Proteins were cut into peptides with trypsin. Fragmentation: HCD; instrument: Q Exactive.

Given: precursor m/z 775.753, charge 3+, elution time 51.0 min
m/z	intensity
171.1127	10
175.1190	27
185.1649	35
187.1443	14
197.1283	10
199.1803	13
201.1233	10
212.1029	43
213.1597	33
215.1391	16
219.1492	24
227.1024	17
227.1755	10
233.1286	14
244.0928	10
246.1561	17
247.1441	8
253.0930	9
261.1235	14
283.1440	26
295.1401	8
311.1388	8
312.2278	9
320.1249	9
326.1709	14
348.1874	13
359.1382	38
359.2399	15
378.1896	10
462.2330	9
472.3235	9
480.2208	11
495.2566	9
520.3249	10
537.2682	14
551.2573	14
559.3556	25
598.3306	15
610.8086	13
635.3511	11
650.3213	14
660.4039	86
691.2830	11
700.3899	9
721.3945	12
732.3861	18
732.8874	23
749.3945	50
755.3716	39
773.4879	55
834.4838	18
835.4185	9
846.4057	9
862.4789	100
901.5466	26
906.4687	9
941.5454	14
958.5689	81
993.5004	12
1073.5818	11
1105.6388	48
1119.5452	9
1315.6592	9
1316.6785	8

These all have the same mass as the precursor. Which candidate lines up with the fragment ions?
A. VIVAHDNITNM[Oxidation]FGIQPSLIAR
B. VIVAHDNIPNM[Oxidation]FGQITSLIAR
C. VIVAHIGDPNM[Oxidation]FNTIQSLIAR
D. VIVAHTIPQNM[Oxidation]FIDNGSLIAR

B. In terms of matched b and y ions, the counts are 13 for A, 19 for B, 9 for C and 8 for D.

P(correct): 0.99
Ions assigned: 862.48 -> b8; 660.40 -> y6; 958.57 -> y9; 773.49 -> y7; 749.39 -> b7; 1105.64 -> y10; 212.10 -> PN internal; 359.14 -> PNM[Oxidation] internal; 185.16 -> a2; 213.16 -> b2; 175.12 -> y1; 901.55 -> y8; 559.36 -> y5; 732.89 -> y13^2 M+1; 834.48 -> a8; 732.39 -> y13^2; 246.16 -> y2; 215.14 -> IT internal; 359.24 -> y3; 187.14 -> IT-CO internal; 941.55 -> y9-NH3; 199.18 -> LI-CO internal; 610.81 -> b11^2; 721.39 -> a7; 1073.58 -> b10; 691.28 -> PNM[Oxidation]FGQ internal; 635.35 -> b6; 480.22 -> HDNI internal; 227.18 -> LI internal; 197.13 -> IT-H2O internal; 520.32 -> b5; 201.12 -> SL internal; 171.11 -> VA internal; 472.32 -> y4; 312.23 -> b3; 700.39 -> y13-CH4SO^2; 253.09 -> HD internal